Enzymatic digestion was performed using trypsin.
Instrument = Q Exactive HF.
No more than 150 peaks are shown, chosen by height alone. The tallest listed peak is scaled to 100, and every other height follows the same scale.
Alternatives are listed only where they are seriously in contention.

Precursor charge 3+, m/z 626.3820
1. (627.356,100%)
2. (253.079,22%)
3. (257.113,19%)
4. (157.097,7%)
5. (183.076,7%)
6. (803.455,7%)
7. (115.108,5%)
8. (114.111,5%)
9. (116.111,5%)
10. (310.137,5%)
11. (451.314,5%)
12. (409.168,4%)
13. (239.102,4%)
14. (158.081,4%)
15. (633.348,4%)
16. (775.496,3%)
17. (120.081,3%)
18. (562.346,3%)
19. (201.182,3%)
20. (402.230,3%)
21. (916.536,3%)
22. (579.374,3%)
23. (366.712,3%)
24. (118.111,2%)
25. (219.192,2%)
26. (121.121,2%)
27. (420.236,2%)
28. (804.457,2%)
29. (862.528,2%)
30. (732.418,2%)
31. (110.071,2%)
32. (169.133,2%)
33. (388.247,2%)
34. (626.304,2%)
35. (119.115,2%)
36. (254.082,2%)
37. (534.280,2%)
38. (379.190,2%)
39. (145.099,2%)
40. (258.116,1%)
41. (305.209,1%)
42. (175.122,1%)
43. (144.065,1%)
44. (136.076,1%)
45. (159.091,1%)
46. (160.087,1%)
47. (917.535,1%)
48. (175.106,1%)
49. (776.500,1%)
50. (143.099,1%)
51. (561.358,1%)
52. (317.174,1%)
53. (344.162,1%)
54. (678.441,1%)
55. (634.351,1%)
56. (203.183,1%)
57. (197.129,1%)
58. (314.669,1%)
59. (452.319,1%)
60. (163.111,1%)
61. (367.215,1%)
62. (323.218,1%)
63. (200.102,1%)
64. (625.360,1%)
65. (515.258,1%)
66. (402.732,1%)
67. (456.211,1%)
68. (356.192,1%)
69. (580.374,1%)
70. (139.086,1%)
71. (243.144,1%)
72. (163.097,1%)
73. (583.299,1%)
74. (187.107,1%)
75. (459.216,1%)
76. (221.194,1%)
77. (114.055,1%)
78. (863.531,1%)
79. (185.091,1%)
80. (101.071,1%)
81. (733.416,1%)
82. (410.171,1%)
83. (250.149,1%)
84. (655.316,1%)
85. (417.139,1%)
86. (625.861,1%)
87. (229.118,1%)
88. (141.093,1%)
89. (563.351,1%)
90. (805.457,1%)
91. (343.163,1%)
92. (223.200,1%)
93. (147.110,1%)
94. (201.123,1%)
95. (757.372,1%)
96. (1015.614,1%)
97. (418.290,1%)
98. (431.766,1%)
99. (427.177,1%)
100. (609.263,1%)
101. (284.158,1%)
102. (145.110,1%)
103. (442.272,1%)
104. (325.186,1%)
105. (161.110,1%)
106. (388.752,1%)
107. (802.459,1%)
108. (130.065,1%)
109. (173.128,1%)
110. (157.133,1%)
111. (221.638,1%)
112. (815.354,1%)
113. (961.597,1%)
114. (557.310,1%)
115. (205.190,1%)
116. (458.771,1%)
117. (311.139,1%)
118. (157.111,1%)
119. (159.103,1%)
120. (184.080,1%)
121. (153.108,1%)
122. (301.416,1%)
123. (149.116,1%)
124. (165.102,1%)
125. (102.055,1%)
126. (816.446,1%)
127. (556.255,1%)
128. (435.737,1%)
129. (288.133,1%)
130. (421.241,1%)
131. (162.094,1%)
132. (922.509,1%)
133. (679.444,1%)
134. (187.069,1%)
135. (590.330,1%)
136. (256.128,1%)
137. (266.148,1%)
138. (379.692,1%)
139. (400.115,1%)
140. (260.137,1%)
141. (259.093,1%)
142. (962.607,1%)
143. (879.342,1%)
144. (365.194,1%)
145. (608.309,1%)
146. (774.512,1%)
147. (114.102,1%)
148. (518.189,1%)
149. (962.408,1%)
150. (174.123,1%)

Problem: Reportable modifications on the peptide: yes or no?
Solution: Yes. Reportable: an iTRAQ 8-plex tag on the N-terminus, deamidation on N1 and an iTRAQ 8-plex tag on K12.

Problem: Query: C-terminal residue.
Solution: K, that is, lysine.

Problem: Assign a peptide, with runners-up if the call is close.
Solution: (itraq8)-N(deam)NVVAIVSPVQK(itraq8), 0.95

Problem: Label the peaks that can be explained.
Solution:
mz,ion
451.314,y1
579.374,y2
678.441,y3
775.496,y4
388.247,y4++
862.528,y5
431.766,y5++
961.597,y6
420.236,b1
534.280,b2
633.348,b3
732.418,b4
803.455,b5
916.536,b6
1015.614,b7
562.346,y2-NH3
266.148,internal VSP-H2O
284.158,internal VSP
325.186,internal PVQ
101.071,imm Q
305.209,cleaved tag
114.102,reporter
114.111,reporter
115.108,reporter
116.111,reporter
118.111,reporter
119.115,reporter
121.121,reporter
388.752,y4++ isotope
421.241,b1 isotope
452.319,y1 isotope
563.351,y2-NH3 isotope
580.374,y2 isotope
634.351,b3 isotope
679.444,y3 isotope
733.416,b4 isotope
776.500,y4 isotope
804.457,b5 isotope
805.457,b5 2nd isotope
863.531,y5 isotope
917.535,b6 isotope
962.607,y6 isotope

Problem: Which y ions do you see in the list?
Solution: y1, y2, y3, y4, y5 and y6.